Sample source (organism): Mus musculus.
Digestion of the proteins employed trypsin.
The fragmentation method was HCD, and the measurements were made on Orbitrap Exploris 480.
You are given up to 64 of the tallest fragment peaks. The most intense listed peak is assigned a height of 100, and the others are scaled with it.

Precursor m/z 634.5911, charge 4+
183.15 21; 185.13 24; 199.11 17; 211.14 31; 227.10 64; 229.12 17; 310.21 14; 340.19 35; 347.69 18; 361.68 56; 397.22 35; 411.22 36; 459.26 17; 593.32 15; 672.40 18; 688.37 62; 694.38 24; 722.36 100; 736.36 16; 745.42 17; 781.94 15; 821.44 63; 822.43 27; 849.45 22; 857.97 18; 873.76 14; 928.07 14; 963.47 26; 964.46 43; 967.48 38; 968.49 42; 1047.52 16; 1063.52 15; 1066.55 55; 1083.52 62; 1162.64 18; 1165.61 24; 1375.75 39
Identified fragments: 183.15 [internal LP-CO] | 199.11 [internal PE-CO] | 211.14 [internal LP] | 227.10 [internal PE] | 229.12 [internal EV] | 310.21 [internal PLV] | 340.19 [internal PEL] | 361.68 [b6²⁺] | 411.22 [b7²⁺] | 459.26 [y12³⁺] | 593.32 [b5] | 688.37 [y12²⁺] | 722.36 [b6] | 821.44 [b7] | 857.97 [y15²⁺] | 967.48 [y8] | 968.49 [y8 M+1] | 1047.52 [b9] | 1066.55 [y9] | 1165.61 [y10] | 1375.75 [y12]
Match: GHRIEEVPELPLVVEDKVEGYK
Certainty: probable, 90%
Modified residues: none
Monoisotopic mass: 2534.3381 Da
Precursor mass error: -1.1 ppm
Matched intensity: 66%
Bonds covered: 8 of 21
From protein: Large ribosomal subunit protein uL4 (Rpl4, Q9D8E6)
Measured neutral mass: 2534.335 Da
Stretches of unproven order: G1-E5, P8-E9, P11-L12, E15-K22